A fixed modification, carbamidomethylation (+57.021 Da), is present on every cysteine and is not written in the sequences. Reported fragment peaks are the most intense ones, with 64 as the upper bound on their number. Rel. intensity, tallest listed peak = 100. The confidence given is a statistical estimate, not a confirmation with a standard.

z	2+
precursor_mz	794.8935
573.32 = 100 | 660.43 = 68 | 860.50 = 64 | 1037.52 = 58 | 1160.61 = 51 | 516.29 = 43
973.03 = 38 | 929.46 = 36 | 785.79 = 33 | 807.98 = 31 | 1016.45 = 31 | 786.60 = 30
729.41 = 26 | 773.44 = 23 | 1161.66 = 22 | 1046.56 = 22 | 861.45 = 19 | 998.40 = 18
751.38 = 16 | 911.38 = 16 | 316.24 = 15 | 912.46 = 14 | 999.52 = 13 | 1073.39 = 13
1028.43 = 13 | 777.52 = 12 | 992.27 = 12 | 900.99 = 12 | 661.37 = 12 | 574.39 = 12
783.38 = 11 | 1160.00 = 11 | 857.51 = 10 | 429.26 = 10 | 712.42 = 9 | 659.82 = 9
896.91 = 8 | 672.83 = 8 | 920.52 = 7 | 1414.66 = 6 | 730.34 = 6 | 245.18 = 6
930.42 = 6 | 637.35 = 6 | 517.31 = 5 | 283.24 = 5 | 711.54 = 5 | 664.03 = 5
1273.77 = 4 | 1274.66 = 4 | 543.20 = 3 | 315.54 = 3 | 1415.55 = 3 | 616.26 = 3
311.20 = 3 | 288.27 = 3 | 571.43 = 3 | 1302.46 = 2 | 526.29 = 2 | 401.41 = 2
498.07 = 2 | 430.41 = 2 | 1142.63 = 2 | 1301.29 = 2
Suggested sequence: DEAINWSLSGPMLR, probability 99%
Modifications: none; Formula: C69H109N19O22S; Theoretical neutral mass: 1587.7715 Da; Explained intensity: 69%; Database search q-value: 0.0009
Fragment annotation: 245.18 -> b2; 288.27 -> y2; 316.24 -> b3; 429.26 -> b4; 430.41 -> b4 13C; 516.29 -> y4; 517.31 -> y4 13C; 526.29 -> b5-17; 543.20 -> b5; 573.32 -> y5; 574.39 -> y5 13C; 637.35 -> y11^2+; 660.43 -> y6; 661.37 -> y6 13C; 664.03 -> y12-18^2+; 672.83 -> y12^2+; 712.42 -> b6-17; 729.41 -> b6; 730.34 -> b6 13C; 773.44 -> y7; 785.79 -> parent-18^2+; 860.50 -> y8; 861.45 -> y8 13C; 911.38 -> b8-18; 929.46 -> b8; 930.42 -> b8 13C; 998.40 -> b9-18; 999.52 -> b9-18 13C; 1016.45 -> b9; 1046.56 -> y9; 1073.39 -> b10; 1160.61 -> y10; 1161.66 -> y10 13C; 1273.77 -> y11; 1274.66 -> y11 13C; 1414.66 -> b13; 1415.55 -> b13 13C

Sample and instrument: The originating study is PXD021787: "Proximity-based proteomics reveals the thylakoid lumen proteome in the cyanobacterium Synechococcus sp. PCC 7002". Organisms in this study: Synechococcus sp. and Picosynechococcus sp. PCC 7002. The sample: strain: PCC 7002; material: cells; medium: A+ medium, 37 °C, continuous light; treatment: biotin-phenol 2.5 mM 30 min then H2O2 10 mM 1 min (APEX2 labelling); extract: streptavidin enrichment of biotinylated proteins, on-bead trypsin digest. The protease used was trypsin. The instrument was Q Exactive HF-X. Fragment m/z values are accurate only to about 0.5.